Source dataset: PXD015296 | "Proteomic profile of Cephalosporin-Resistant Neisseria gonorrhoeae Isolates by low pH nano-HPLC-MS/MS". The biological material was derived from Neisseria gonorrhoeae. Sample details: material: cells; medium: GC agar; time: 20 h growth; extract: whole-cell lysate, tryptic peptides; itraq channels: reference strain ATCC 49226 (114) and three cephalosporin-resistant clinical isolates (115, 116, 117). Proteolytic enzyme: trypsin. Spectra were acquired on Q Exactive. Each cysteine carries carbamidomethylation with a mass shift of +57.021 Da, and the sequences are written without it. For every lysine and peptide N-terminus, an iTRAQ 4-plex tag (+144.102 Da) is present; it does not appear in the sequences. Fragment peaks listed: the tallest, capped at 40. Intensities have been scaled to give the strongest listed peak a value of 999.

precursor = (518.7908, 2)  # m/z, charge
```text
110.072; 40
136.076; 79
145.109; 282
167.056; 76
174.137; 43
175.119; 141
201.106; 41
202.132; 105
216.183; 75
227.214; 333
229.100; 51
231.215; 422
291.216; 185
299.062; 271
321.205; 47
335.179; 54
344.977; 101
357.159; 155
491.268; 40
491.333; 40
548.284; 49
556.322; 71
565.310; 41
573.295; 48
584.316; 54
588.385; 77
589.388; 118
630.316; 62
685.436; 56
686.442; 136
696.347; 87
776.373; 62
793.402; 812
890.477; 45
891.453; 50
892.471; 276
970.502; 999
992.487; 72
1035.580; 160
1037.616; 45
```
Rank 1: VPMQYVR
Confidence in the match: 0.99
Mods: only the fixed ones
Molecular formula: C44[13C]3H77N12[15N]O11S
Precursor mass error: +1.3 ppm
Explained intensity: 30%
Bond coverage: 4 of 6
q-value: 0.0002
From protein: ClpXP protease specificity-enhancing factor (regG, A0A1D3F078)
Residues: 36-42
Precursor neutral mass: 1035.567 Da
Order not fixed by the main ion series: Q4-V6
Ion assignments:
136.076	imm(Y)
145.109	intact tag
175.119	y1
216.183	a1
357.159	int. PMQ
548.284	y4-NH3
565.310	y4
696.347	y5
776.373	y6-NH3
793.402	y6